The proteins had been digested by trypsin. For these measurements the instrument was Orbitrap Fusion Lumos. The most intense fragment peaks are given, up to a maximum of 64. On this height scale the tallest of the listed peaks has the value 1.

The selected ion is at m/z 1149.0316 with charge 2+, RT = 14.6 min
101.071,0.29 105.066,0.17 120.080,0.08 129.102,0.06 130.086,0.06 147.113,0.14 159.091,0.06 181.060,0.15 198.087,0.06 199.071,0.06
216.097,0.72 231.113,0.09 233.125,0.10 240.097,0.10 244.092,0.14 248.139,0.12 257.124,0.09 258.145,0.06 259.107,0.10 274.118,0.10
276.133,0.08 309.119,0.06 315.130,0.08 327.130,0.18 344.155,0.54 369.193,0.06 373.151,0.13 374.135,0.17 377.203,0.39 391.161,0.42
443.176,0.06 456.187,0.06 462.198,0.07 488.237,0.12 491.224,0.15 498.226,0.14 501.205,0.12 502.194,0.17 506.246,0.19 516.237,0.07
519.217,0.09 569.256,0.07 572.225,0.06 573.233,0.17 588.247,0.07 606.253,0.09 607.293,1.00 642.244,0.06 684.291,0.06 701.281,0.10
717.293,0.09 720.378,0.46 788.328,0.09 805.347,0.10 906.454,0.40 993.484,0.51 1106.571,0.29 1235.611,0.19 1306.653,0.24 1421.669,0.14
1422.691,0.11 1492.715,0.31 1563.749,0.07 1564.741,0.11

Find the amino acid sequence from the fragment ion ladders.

The precursor is at m/z 1149.0316, its charge is 2+, and its neutral mass is 2296.049 Da.

With water plus a proton (19.018) as the starting point, the y ladder from the C-terminus reads:
y1 147.113: +128.095 = K
y3 377.203: +230.090 = a gap that may be E + T, or M + V (this step gives no order)
y4 506.246: +129.043 = E
y5 607.293: +101.047 = T
y6 720.378: +113.085 = L/I
y7 906.454: +186.076 = W
y8 993.484: +87.030 = S
y9 1106.571: +113.087 = L/I
y10 1235.611: +129.040 = E
y11 1306.653: +71.042 = A
y12 1421.669: +115.016 = D
y13 1492.715: +71.046 = A
y14 1563.749: +71.034 = A
The last y ion falls 733.31 short of MH+, which corresponds to residues left unassigned

b ladder (N-terminus first), start = proton (1.007):
b2 216.097: +215.090 = a gap that may be N + T, or Q + S (this step gives no order)
b3 344.155: +128.058 = Q
b4 491.224: +147.069 = F
b5 606.253: +115.029 = D
b7 805.347: +199.094 = a gap that may be A + Q (this step gives no order)

The complement of y 1563.749 lies 128.06 from b 606.253: Q

So far the sequence reads {215.090}QFDQAADAELSWLTE{230.090}K, with masses in place of the unread parts. I and L are not distinguished.

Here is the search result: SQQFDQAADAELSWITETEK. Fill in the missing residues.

215.090 Da is SQ, whose residues add up to 215.091.
230.090 Da is TE, whose residues add up to 230.090.
Peptide mass: 2296.050 Da (calculated).

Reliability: secure, 99%
Annotation:
* 101.071 = immonium Q
* 120.080 = immonium F
* 129.102 = y1-H2O
* 130.086 = y1-NH3
* 147.113 = y1
* 159.091 = immonium W
* 198.087 = b2-H2O
* 199.071 = b2-NH3
* 216.097 = b2
* 244.092 = int(DQ)
* 248.139 = int(QF-CO)
* 257.124 = int(QQ)
* 258.145 = y2-H2O
* 274.118 = int(SW)
* 276.133 = int(QF)
* 315.130 = int(DQA)
* 327.130 = b3-NH3
* 344.155 = b3
* 377.203 = y3
* 391.161 = int(QFD)
* 462.198 = int(FDQA)
* 488.237 = y4-H2O
* 491.224 = b4
* 506.246 = y4
* 519.217 = int(QQFD)
* 606.253 = b5
* 607.293 = y5
* 720.378 = y6
* 805.347 = b7
* 906.454 = y7
* 993.484 = y8
* 1106.571 = y9
* 1235.611 = y10
* 1306.653 = y11
* 1421.669 = y12
* 1492.715 = y13
* 1563.749 = y14
* 1564.741 = y14 isotope